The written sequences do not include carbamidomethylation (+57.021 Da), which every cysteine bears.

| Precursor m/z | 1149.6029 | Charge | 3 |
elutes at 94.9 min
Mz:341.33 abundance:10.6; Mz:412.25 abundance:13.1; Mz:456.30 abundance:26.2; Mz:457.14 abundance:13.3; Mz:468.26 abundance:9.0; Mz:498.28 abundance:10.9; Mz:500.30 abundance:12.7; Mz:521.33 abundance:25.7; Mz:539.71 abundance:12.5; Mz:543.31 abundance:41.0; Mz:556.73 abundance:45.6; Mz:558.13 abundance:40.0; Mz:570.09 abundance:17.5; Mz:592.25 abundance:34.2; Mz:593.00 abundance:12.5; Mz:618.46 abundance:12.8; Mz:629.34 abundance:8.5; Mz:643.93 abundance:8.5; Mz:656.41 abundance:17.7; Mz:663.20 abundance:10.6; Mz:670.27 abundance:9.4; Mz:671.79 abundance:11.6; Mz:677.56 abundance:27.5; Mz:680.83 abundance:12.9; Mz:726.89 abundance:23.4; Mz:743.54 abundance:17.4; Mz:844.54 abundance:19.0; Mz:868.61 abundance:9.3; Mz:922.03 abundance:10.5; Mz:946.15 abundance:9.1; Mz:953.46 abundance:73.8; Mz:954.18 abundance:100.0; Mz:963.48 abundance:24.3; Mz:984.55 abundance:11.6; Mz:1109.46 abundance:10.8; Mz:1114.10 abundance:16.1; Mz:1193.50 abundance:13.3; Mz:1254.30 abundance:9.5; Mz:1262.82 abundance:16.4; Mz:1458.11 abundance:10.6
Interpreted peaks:
456.30,y4
543.31,y5
656.41,y6
743.54,y7
963.48,y9
953.46,y18^2
984.55,b10
521.33,b11^2
556.73,b12^2
592.25,b13^2
868.61,b19^2
1193.50,b25^2
Proposed sequence: QAVSQANSVVGAASTVAPPSYLTNAVGYSLSPALR
Match probability: 0.60
Other candidates: -
Observed mass: 3445.787 Da

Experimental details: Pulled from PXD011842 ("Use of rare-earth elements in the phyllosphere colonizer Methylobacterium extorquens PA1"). Organism of origin: Methylorubrum extorquens PA1. Conditions of this sample: strain: PA1; material: bacterial cells. Proteins were cut into peptides with trypsin. Mass spectrometer: Orbitrap Fusion. Fragmentation method: HCD. Fragment m/z values are accurate only to about 0.5.